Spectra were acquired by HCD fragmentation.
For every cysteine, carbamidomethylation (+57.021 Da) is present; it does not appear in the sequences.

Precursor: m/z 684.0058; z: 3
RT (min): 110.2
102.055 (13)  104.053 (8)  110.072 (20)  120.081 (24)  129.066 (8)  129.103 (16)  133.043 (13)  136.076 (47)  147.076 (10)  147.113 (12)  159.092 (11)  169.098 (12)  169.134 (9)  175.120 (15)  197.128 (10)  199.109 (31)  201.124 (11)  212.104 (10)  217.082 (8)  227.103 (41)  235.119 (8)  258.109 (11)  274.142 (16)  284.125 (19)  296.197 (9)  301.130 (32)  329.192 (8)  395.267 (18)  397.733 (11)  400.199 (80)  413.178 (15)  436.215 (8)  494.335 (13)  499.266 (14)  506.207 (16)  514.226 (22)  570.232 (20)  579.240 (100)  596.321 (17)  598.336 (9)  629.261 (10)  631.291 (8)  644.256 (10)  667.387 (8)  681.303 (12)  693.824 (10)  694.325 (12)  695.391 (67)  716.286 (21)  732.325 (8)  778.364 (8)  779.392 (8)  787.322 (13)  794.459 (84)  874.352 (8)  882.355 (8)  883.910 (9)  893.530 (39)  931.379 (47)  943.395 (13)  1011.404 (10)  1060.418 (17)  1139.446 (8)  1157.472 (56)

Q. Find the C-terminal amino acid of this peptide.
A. Glutamine [Q].

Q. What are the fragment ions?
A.
102.055  immonium E
110.072  immonium H
129.066  y1-H2O
136.076  immonium Y
147.076  y1
169.134  VP-CO internal
197.128  VP internal
199.109  PE-CO internal
217.082  DT internal
227.103  PE internal
258.109  y2-H2O
284.125  PEG internal
296.197  VPV internal
301.130  b2
395.267  VPVV internal
397.733  b7²⁺
400.199  b3
413.178  y3
494.335  PVVVV internal
514.226  y4
570.232  y11-H2O²⁺
579.240  y11²⁺
596.321  b5
629.261  y5
695.391  b6
716.286  y6
787.322  y7
794.459  b7
874.352  y8
893.530  b8
931.379  y9
1060.418  y10
1157.472  y11

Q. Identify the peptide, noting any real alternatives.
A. YHVPVVVVPEGSASDTHEQ - 99%

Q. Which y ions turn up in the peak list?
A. y1, y3, y4, y5, y6, y7, y8, y9, y10 and y11.

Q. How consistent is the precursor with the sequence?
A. Since the calculated m/z is 684.0007, the error works out to +7.4 ppm.

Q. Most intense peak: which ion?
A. m/z 579.240 corresponds to y11²⁺, i.e. the last 11 residues (PEGSASDTHEQ), charge 2+.

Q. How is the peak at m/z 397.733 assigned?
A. The ion at m/z 397.733 is b7²⁺, corresponding to the first 7 residues (YHVPVVV), charge 2+.